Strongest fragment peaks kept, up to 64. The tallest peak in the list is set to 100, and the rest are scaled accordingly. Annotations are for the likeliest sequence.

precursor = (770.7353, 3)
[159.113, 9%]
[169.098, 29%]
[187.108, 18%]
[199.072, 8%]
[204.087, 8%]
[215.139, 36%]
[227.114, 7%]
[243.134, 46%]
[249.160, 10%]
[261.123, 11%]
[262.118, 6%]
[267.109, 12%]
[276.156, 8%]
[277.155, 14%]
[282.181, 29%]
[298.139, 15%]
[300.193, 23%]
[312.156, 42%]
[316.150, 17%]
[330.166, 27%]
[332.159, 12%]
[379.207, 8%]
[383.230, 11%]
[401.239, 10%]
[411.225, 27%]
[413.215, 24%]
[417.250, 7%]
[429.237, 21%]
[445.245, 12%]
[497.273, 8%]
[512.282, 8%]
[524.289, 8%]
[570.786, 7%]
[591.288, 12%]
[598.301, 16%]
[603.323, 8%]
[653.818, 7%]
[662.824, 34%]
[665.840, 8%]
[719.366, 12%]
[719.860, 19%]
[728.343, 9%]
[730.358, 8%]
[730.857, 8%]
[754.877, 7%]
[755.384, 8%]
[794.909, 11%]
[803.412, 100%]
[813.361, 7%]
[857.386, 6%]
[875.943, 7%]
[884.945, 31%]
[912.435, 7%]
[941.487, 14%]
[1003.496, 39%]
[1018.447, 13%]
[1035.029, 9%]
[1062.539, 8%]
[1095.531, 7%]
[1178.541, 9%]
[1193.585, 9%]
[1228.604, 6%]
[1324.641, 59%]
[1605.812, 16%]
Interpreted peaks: 276.156 y(2) +EK; 413.215 y(3) +H; 512.282 y(4) +V; 1003.496 y(8); 570.786 y(9)²⁺ +H; 1324.641 y(11) +PS; 662.824 y(11)²⁺; 719.366 y(12)²⁺ +L; 1605.812 y(14) +PA; 803.412 y(14)²⁺; 884.945 y(15)²⁺ +Y; 941.487 y(16)²⁺ +L; 243.134 b(2) +IE; 330.166 b(3) +S; 429.237 b(4) +V; 653.818 y(11)-H2O²⁺; 875.943 y(15)-H2O²⁺; 312.156 b(3)-H2O; 411.225 b(4)-H2O; 215.139 a(2); 401.239 a(4); 159.113 SV-CO internal; 169.098 PA internal; 187.108 SV internal; 249.160 LY-CO internal; 261.123 YP internal; 267.109 HE internal; 277.155 LY internal; 282.181 PAL internal; 298.139 ESV-H2O internal; 300.193 SVL internal; 316.150 ESV internal; 332.159 YPA internal; 445.245 LYPA internal; 591.288 PQHEV internal; 603.323 PALPSH internal
Peptide call: IESVLYPALPSHPQHEVHEK
Chance of being right: 0.99
Modifications: none | Formula: C105H160N28O31 | Mass error: +1.6 ppm | Cleavages seen: 12 of 19 | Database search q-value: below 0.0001 | Observed mass: 2309.184 Da | Order not shown by the fragments: I1-E2, P7-A8, P10-S11, P13-E16, E19-K20

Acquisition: Apparently 1 µg total protein injected on a Q Exactive with a 12 cm column at room temperature; acetic acid may have been used in extraction. Proteolytic enzyme: trypsin. Fragmentation | HCD.